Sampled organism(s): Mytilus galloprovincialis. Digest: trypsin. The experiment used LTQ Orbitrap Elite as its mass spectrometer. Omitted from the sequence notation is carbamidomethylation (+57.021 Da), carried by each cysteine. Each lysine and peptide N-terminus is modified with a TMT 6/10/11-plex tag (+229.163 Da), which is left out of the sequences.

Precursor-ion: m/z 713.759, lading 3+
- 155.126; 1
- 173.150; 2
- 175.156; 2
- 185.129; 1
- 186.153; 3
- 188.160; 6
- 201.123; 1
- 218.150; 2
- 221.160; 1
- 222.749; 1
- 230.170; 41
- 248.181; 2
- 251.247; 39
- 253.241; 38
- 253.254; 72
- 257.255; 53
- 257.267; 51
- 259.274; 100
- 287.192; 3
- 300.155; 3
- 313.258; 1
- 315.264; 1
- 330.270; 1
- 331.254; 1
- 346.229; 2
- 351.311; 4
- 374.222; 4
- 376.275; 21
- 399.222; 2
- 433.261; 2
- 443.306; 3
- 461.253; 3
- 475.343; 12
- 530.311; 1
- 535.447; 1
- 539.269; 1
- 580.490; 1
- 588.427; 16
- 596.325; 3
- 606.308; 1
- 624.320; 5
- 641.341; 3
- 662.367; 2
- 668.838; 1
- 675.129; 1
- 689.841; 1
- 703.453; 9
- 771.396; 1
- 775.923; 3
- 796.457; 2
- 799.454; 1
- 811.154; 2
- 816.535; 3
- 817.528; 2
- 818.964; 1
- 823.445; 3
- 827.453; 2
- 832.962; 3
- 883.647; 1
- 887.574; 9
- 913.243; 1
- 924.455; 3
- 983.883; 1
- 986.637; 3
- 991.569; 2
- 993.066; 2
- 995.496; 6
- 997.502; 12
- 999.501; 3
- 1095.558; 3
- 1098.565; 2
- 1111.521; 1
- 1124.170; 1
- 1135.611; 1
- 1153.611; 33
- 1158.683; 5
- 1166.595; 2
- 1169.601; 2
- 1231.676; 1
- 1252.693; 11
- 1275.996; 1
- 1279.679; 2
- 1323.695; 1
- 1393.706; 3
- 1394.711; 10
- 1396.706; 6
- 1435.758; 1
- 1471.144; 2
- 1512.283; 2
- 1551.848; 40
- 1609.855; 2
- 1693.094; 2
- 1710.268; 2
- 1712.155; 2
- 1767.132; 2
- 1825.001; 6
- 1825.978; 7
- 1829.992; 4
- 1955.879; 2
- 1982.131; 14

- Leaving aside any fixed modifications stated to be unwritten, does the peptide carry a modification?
  No modification to report.

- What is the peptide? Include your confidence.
  GSSYKGDVALDLVK (confidence 0.99)

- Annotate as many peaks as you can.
  376.275 -> y1 | 475.343 -> y2 | 588.427 -> y3 | 703.453 -> y4 | 816.535 -> y5 | 887.574 -> y6 | 986.637 -> y7 | 1158.683 -> y9 | 287.192 -> b1 | 374.222 -> b2 | 461.253 -> b3 | 624.320 -> b4 | 1153.611 -> b7 | 1252.693 -> b8 | 662.367 -> b9(2+) | 1551.848 -> b11 | 832.962 -> b12(2+) | 606.308 -> b4-H2O | 1135.611 -> b7-H2O | 346.229 -> a2 | 433.261 -> a3 | 596.325 -> a4 | 300.155 -> internal ALD | 399.222 -> internal DVAL | 530.311 -> internal KGD | 230.170 -> intact tag

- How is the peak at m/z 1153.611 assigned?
  The ion at m/z 1153.611 is b7, corresponding to the first 7 residues (GSSYKGD), charge 1+.

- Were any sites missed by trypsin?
  1 altogether: after K5.